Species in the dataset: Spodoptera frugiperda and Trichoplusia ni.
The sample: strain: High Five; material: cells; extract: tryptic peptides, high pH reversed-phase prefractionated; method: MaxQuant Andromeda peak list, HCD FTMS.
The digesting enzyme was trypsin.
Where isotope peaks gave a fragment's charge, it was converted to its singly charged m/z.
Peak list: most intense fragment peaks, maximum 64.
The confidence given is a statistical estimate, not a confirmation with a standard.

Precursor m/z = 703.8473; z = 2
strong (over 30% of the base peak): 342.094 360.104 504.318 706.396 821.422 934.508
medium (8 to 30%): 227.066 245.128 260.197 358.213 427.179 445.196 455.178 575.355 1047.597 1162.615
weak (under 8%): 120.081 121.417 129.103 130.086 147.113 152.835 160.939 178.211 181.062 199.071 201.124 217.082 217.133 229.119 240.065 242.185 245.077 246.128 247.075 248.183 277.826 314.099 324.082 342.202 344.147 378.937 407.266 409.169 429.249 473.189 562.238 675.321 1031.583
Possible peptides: {"EDDLLDMAPFLK": "99%"}
Chemical formula: C63H99N13O21S; Share of listed intensity explained: 90%; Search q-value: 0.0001
Identified fragments: 504.318: y4; 821.422: y7; 934.508: y8; 360.104: b3; 342.094: b3-18; 706.396: y6; 575.355: y5; 455.178: b4-18; 245.128: internal PF; 227.066: b2-18; 260.197: y2; 1162.615: y10; 358.213: internal PFL; 445.196: a4; 1047.597: y9; 217.133: internal PF-28; 201.124: internal DL-28; 147.113: y1; 245.077: b2; 407.266: y3; 229.119: internal DL; 344.147: internal DDL; 473.189: b4; 120.081: immonium F; 217.082: a2; 342.202: internal DLL; 429.249: internal APFL; 247.075: internal DM; 130.086: y1-17; 129.103: y1-18; 242.185: y2-18